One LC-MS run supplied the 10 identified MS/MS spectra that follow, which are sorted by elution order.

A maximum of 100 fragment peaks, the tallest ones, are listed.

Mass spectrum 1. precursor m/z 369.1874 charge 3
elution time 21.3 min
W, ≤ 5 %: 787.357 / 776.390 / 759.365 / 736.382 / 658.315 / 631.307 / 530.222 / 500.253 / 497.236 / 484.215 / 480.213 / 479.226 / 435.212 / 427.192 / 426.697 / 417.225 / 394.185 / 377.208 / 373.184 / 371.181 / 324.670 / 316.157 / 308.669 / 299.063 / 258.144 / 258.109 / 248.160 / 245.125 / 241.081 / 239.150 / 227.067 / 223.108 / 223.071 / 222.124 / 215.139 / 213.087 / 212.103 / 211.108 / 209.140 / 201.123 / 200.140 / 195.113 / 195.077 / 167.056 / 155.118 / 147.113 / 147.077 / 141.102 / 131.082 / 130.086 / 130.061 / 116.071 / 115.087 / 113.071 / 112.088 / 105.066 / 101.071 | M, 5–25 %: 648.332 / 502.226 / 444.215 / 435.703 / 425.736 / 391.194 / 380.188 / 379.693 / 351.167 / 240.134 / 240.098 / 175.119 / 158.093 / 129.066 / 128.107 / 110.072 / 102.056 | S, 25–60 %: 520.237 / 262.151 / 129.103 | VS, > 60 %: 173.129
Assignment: SIEQKEESR
Match probability: 0.99
Elemental formula: C44H76N14O19
Cleavages seen: 7 of 8
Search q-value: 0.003
Annotated peaks: 101.071 is imm Q | 102.056 is imm E | 112.088 is imm R-NH3 | 158.093 is y1-NH3 | 173.129 is a2 | 175.119 is y1 | 201.123 is b2 | 240.098 is internal EQ-H2O | 240.134 is internal KE-H2O | 245.125 is y2-NH3 | 258.109 is internal EQ | 258.144 is internal KE | 262.151 is y2 | 316.157 is y5-NH3(2+) | 324.670 is y5(2+) | 373.184 is y3-H2O | 379.693 is y6-H2O(2+) | 380.188 is y6-NH3(2+) | 391.194 is y3 | 444.215 is y7-H2O(2+) | 502.226 is y4-H2O | 520.237 is y4 | 631.307 is y5-NH3 | 648.332 is y5 | 759.365 is y6-NH3 | 776.390 is y6

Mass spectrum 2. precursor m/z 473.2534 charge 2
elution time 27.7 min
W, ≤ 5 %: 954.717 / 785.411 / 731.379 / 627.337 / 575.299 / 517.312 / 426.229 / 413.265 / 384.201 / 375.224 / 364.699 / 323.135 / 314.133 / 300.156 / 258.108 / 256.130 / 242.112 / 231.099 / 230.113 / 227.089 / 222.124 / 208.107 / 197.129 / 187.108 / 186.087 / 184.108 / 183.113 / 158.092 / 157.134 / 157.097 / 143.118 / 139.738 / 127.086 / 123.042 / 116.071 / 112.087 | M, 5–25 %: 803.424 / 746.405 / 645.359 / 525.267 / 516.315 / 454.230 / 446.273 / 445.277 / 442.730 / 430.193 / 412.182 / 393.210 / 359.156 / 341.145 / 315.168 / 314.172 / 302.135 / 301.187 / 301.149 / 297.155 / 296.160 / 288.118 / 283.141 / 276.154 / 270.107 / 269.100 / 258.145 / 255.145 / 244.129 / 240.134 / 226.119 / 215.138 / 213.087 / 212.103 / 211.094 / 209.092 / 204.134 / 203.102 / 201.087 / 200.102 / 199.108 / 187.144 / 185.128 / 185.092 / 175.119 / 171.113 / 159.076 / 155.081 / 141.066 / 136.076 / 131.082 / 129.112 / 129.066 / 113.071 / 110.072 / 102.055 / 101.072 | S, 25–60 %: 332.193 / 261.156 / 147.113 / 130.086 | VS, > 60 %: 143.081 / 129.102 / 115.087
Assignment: AAGTEAIANK
Match probability: 0.99
Elemental formula: C39H68N12O15
Cleavages seen: 8 of 9
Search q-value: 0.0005
Annotated peaks: 101.072 is internal AG-CO | 102.055 is imm E | 115.087 is a2 | 129.066 is internal AG | 129.102 is y1-H2O | 130.086 is y1-NH3 | 131.082 is internal GT-CO | 141.066 is internal GT-H2O | 143.081 is b2 | 147.113 is y1 | 157.134 is internal AI-CO | 158.092 is internal AN-CO | 159.076 is internal GT | 185.128 is internal AI | 186.087 is internal AN | 200.102 is b3 | 201.087 is internal EA | 203.102 is internal TE-CO | 212.103 is internal AGT-H2O | 213.087 is internal TE-H2O | 230.113 is internal AGT | 231.099 is internal TE | 244.129 is y2-NH3 | 261.156 is y2 | 270.107 is internal GTE-H2O | 283.141 is b4-H2O | 288.118 is internal GTE | 296.160 is internal EAI-H2O | 301.149 is b4 | 302.135 is internal TEA | 314.172 is internal EAI | 315.168 is y3-NH3 | 332.193 is y3 | 359.156 is internal AGTE | 364.699 is y7-H2O(2+) | 393.210 is y8-H2O(2+) | 412.182 is b5-H2O | 430.193 is b5 | 445.277 is y4 | 516.315 is y5 | 645.359 is y6 | 746.405 is y7 | 785.411 is y8-H2O | 803.424 is y8

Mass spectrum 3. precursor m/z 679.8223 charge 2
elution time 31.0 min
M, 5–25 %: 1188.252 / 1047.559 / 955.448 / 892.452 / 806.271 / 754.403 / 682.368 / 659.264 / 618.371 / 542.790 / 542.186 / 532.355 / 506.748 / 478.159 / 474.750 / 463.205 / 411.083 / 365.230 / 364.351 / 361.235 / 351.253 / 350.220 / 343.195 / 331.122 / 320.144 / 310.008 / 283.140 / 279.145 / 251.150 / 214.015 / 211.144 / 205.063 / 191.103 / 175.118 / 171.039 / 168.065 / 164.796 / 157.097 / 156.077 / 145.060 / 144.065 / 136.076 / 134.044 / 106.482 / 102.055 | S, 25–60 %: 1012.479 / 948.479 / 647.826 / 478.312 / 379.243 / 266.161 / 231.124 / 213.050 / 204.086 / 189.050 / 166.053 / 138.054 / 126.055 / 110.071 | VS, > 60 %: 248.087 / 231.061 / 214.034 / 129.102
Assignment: KHIVGM[+15.9949]TGDGVND
Match probability: 0.99
Elemental formula: C55H91N17O21S
Cleavages seen: 7 of 12
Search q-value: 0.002
Annotated peaks: 110.071 is imm H | 134.044 is y1 | 231.061 is y2-NH3 | 248.087 is y2 | 266.161 is b2 | 331.122 is internal TGDG | 350.220 is internal HIV | 351.253 is a3 | 361.235 is b3-H2O | 379.243 is b3 | 478.312 is b4 | 506.748 is b10(2+) | 618.371 is b6-CH4SO | 659.264 is y7-H2O | 682.368 is b6 | 1012.479 is b10 | 1047.559 is b11-CH4SO

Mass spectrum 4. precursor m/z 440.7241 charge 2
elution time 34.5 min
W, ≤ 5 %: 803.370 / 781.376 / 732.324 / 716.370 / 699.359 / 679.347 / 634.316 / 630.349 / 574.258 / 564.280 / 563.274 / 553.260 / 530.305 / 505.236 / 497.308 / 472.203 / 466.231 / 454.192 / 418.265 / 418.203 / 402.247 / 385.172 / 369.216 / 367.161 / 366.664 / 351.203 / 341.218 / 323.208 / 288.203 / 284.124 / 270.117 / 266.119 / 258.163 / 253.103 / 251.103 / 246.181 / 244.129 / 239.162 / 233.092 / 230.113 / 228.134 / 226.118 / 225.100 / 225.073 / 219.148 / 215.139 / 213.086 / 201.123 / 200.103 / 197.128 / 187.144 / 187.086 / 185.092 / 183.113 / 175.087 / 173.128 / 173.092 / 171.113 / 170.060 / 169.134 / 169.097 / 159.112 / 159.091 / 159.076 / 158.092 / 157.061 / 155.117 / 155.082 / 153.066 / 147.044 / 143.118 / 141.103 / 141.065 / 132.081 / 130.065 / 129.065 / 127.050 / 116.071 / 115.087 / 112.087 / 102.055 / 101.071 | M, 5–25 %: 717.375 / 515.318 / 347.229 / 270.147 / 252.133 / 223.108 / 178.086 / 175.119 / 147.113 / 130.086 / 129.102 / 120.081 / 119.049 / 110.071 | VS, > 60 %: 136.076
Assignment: YSDPATVK
Match probability: 0.99
Elemental formula: C39H61N9O14
Cleavages seen: 7 of 7
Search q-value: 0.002
Annotated peaks: 129.102 is y1-H2O | 130.086 is y1-NH3 | 136.076 is imm Y | 141.103 is internal PA-CO | 147.113 is y1 | 155.082 is internal AT-H2O | 169.097 is internal PA | 173.092 is internal AT | 185.092 is internal DP-CO | 201.123 is y4-NH3(2+) | 213.086 is internal DP | 223.108 is a2 | 233.092 is b2-H2O | 246.181 is y2 | 251.103 is b2 | 252.133 is internal PAT-H2O | 258.163 is y5(2+) | 270.147 is internal PAT | 284.124 is internal DPA | 347.229 is y3 | 385.172 is internal DPAT | 418.265 is y4 | 497.308 is y5-H2O | 515.318 is y5 | 630.349 is y6 | 717.375 is y7

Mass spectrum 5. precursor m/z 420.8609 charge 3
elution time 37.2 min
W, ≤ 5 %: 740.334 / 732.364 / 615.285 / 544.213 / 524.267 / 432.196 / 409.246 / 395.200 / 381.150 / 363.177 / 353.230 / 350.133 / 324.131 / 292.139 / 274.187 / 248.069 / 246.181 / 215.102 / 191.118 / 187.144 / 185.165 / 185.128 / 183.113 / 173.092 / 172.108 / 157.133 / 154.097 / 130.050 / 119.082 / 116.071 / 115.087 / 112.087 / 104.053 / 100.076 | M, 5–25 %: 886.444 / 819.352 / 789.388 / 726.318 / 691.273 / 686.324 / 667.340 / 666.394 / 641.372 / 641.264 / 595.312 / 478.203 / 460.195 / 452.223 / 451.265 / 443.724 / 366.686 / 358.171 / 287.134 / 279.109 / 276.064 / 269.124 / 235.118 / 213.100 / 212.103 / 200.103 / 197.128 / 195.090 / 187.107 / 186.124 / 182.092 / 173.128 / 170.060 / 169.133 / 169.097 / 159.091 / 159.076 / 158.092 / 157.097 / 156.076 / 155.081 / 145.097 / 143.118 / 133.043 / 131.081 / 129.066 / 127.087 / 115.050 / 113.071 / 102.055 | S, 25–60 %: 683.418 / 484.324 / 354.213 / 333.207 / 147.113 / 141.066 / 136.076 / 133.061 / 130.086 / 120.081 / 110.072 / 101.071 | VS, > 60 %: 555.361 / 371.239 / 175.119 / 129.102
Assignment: VDC[+57.0215]PGHADYVK
Match probability: 0.99
Elemental formula: C54H81N15O18S
Cleavages seen: 9 of 10
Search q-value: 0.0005
Annotated peaks: 110.072 is imm H | 129.102 is y1-H2O | 130.086 is y1-NH3 | 133.043 is imm C(cam) | 136.076 is imm Y | 147.113 is y1 | 187.107 is a2 | 215.102 is b2 | 246.181 is y2 | 358.171 is y6-NH3(2+) | 366.686 is y6(2+) | 395.200 is y7(2+) | 409.246 is y3 | 443.724 is y8(2+) | 524.267 is y4 | 595.312 is y5 | 732.364 is y6 | 789.388 is y7 | 886.444 is y8

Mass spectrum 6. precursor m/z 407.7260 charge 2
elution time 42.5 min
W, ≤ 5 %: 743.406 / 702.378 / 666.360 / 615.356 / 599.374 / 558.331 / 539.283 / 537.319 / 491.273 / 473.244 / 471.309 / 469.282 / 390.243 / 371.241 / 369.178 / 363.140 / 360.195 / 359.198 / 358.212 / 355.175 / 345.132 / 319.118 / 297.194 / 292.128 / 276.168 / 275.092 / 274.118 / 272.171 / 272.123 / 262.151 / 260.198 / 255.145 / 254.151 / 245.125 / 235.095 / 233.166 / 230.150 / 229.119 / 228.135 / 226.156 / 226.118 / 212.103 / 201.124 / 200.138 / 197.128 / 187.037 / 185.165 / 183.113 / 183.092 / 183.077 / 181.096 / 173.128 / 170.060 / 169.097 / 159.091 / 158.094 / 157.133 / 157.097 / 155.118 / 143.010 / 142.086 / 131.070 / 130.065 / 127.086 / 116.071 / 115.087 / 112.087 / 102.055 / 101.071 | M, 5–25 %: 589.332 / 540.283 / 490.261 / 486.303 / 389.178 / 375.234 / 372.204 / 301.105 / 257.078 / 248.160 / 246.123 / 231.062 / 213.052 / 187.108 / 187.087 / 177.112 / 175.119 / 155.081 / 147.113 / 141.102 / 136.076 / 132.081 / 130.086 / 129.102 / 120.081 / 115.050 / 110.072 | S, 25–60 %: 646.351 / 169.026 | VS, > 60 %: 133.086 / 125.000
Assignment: APGVDLSR
Match probability: 0.99
Elemental formula: C34H59N11O12
Cleavages seen: 7 of 7
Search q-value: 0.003
Annotated peaks: 112.087 is imm R-NH3 | 141.102 is a2 | 158.094 is y1-NH3 | 169.097 is b2 | 175.119 is y1 | 226.118 is b3 | 245.125 is y2-NH3 | 262.151 is y2 | 358.212 is y3-NH3 | 372.204 is y7(2+) | 375.234 is y3 | 490.261 is y4 | 589.332 is y5 | 646.351 is y6 | 743.406 is y7

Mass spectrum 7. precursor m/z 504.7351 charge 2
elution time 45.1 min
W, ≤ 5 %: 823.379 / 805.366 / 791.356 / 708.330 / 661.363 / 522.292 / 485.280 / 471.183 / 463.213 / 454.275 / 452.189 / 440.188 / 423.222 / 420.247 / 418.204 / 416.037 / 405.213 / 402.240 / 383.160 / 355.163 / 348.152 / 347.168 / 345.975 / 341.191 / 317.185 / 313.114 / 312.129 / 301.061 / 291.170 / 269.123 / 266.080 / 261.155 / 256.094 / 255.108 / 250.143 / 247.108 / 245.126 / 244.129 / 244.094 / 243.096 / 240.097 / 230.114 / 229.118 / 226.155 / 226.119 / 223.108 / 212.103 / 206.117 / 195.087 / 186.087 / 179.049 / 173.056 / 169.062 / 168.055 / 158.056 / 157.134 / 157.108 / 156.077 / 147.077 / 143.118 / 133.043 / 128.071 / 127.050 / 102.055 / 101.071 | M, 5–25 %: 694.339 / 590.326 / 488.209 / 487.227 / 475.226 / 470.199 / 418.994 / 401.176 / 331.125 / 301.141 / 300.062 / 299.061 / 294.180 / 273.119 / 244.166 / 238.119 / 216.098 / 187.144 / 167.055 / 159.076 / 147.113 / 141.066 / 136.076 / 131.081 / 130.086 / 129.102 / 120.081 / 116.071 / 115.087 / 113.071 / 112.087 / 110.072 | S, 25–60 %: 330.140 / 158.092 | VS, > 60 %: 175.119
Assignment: NAEGDVEFK
Match probability: 0.90
Elemental formula: C43H65N11O17
Cleavages seen: 6 of 8
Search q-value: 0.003
Annotated peaks: 102.055 is imm E | 120.081 is imm F | 129.102 is y1-H2O | 130.086 is y1-NH3 | 147.113 is y1 | 158.092 is a2 | 169.062 is b2-NH3 | 186.087 is b2 | 294.180 is y2 | 405.213 is y3-H2O | 423.222 is y3 | 522.292 is y4 | 694.339 is y6 | 805.366 is y7-H2O | 823.379 is y7

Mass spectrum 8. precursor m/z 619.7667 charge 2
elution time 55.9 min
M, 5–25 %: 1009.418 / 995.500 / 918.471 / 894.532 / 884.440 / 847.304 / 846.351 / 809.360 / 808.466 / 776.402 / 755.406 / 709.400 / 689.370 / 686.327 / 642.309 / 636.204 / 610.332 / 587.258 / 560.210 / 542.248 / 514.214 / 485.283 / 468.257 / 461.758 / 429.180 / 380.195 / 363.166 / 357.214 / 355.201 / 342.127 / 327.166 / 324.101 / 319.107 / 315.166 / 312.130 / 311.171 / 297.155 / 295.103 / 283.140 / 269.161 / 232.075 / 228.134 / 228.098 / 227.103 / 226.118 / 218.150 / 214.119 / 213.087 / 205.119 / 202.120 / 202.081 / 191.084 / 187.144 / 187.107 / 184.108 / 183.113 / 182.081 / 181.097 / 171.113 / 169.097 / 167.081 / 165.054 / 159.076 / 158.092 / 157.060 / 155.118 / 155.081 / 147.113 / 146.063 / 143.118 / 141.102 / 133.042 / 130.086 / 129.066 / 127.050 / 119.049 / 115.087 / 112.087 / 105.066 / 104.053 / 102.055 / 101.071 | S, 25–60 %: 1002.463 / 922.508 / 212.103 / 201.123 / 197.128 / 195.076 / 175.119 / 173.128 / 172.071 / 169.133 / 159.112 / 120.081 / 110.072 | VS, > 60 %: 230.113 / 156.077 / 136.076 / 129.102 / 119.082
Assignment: TQYC[+57.0215]VSC[+57.0215]AIH
Match probability: 0.99
Elemental formula: C51H79N15O17S2
Cleavages seen: 6 of 9
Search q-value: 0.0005
Annotated peaks: 101.071 is imm Q | 110.072 is imm H | 133.042 is imm C(cam) | 136.076 is imm Y | 156.077 is y1 | 202.120 is a2 | 212.103 is b2-H2O | 213.087 is b2-NH3 | 230.113 is b2 | 269.161 is y2 | 319.107 is internal SC[+57.0215]A | 587.258 is y5 | 686.327 is y6 | 846.351 is y7 | 1009.418 is y8

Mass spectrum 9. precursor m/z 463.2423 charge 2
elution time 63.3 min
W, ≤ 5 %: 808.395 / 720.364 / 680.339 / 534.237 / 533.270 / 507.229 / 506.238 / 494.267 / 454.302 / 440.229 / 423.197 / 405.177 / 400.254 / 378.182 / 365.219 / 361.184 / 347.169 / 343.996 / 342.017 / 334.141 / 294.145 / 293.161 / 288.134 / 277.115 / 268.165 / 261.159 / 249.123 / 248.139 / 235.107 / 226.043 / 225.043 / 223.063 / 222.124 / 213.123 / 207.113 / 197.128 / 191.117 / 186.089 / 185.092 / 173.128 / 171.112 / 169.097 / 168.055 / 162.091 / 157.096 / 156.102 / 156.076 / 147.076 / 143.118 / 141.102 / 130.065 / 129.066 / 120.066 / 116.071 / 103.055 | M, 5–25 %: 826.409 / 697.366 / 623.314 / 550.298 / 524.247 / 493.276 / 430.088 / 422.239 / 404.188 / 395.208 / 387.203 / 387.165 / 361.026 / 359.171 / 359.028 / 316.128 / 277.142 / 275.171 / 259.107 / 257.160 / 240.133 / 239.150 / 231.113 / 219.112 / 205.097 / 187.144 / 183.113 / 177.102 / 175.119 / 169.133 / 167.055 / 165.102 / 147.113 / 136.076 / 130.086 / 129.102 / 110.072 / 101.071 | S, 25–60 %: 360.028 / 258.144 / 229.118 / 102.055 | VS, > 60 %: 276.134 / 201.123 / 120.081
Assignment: VEFGAFQK
Match probability: 0.99
Elemental formula: C44H64N10O12
Cleavages seen: 7 of 7
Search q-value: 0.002
Annotated peaks: 101.071 is imm Q | 102.055 is imm E | 120.081 is imm F | 129.102 is y1-H2O | 130.086 is y1-NH3 | 147.113 is y1 | 201.123 is a2 | 229.118 is b2 | 257.160 is y2-H2O | 258.144 is y2-NH3 | 275.171 is y2 | 276.134 is internal FGA | 316.128 is internal EFG-H2O | 334.141 is internal EFG | 347.169 is internal AFQ | 405.177 is internal EFGA | 422.239 is y3 | 493.276 is y4 | 533.270 is y5-NH3 | 550.298 is y5 | 680.339 is y6-NH3 | 697.366 is y6 | 808.395 is y7-H2O | 826.409 is y7

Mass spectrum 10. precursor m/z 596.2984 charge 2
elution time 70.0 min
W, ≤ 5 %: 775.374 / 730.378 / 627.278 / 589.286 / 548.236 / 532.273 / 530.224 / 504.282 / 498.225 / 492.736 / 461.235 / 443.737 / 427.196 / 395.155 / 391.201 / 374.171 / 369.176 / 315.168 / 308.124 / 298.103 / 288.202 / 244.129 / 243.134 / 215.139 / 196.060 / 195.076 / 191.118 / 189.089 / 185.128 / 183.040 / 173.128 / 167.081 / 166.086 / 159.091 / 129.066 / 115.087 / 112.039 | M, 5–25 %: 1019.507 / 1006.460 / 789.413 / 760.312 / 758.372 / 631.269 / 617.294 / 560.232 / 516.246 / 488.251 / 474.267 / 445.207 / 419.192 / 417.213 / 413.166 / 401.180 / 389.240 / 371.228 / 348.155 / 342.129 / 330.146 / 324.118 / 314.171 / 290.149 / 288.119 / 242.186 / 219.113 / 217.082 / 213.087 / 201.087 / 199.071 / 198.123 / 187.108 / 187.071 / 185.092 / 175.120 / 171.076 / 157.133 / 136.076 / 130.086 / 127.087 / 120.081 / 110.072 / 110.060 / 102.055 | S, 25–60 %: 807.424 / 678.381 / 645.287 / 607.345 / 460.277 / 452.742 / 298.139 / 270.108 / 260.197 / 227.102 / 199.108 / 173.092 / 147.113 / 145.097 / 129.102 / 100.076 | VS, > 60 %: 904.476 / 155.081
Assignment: ATDPEAFAELK
Match probability: 0.99
Elemental formula: C53H82N12O19
Cleavages seen: 9 of 10
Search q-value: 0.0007
Annotated peaks: 102.055 is imm E | 120.081 is imm F | 129.102 is y1-H2O | 130.086 is y1-NH3 | 145.097 is a2 | 147.113 is y1 | 155.081 is b2-H2O | 173.092 is b2 | 185.092 is internal DP-CO | 189.089 is internal TD-CO | 191.118 is internal AF-CO | 199.071 is internal TD-H2O | 199.108 is internal PE-CO | 201.087 is internal EA | 213.087 is internal DP | 215.139 is internal EL-CO | 217.082 is internal TD | 219.113 is internal AF | 227.102 is internal PE | 242.186 is y2-H2O | 243.134 is internal EL | 260.197 is y2 | 270.108 is b3-H2O | 288.119 is b3 | 290.149 is internal AFA | 298.139 is internal PEA | 314.171 is internal AEL | 324.118 is internal DPE-H2O | 330.146 is internal EAF-H2O | 342.129 is internal DPE | 348.155 is internal EAF | 371.228 is y3-H2O | 389.240 is y3 | 413.166 is internal DPEA | 419.192 is internal EAFA | 443.737 is y8-H2O(2+) | 445.207 is internal PEAF | 452.742 is y8(2+) | 460.277 is y4 | 516.246 is internal PEAFA | 607.345 is y5 | 645.287 is internal PEAFAE | 678.381 is y6 | 789.413 is y7-H2O | 807.424 is y7 | 904.476 is y8 | 1019.507 is y9

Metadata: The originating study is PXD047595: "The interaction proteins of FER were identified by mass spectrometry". Sample organism: Arabidopsis thaliana. Immunoprecipitation-mass spectrometry was used to identify proteins interacting with the receptor-like kinase FERONIA in Arabidopsis, using FER-GFP transgenic plants. A control pull-down was compared with FER-GFP pull-downs at 0 h and 6 h. Proteolysis: trypsin. Fragmentation by HCD; spectra measured on Q Exactive Plus.